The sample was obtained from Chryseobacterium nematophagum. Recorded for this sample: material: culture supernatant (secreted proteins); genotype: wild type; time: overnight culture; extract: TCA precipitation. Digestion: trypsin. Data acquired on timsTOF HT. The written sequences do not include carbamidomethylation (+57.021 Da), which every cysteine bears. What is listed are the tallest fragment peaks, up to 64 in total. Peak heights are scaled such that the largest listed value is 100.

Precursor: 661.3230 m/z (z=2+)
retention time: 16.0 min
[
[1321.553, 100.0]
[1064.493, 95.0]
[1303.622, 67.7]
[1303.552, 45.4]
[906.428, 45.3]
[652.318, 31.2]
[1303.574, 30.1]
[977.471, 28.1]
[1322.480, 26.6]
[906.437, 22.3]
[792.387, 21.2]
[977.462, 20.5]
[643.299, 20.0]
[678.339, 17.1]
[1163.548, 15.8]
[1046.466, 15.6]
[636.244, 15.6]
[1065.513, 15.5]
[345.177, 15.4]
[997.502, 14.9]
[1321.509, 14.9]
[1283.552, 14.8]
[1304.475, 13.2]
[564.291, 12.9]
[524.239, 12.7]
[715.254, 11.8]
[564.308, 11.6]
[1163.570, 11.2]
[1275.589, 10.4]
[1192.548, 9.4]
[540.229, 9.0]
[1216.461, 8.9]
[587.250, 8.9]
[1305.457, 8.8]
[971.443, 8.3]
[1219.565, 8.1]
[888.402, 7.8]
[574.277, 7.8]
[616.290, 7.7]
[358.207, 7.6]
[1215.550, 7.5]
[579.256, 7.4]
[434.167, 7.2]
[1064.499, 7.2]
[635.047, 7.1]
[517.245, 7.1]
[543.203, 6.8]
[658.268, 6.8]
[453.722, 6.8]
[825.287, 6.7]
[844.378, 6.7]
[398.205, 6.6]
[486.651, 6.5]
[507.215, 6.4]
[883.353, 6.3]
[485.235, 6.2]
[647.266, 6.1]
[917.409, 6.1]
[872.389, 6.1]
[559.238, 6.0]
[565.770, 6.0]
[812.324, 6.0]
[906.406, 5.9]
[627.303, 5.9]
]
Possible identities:
  TGVSANNNSTQTK - 0.99
Modifications: none
Molecular formula: C51H88N18O23
Calculated mass: 1320.6270 Da
Mass error: +3.4 ppm
Explained intensity: 23%
Backbone bonds with an ion: 7 of 12
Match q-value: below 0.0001
Explained peaks: 906.428 is y8; 652.318 is precursor-H2O^2; 792.387 is y7; 977.462 is y9; 678.339 is y6; 1046.466 is y10-H2O; 345.177 is b4; 564.291 is y5; 524.239 is y10-NH3^2; 1163.570 is y11; 888.402 is y8-H2O; 358.207 is y3-H2O; 1064.499 is y10; 453.722 is y8^2; 398.205 is b5-H2O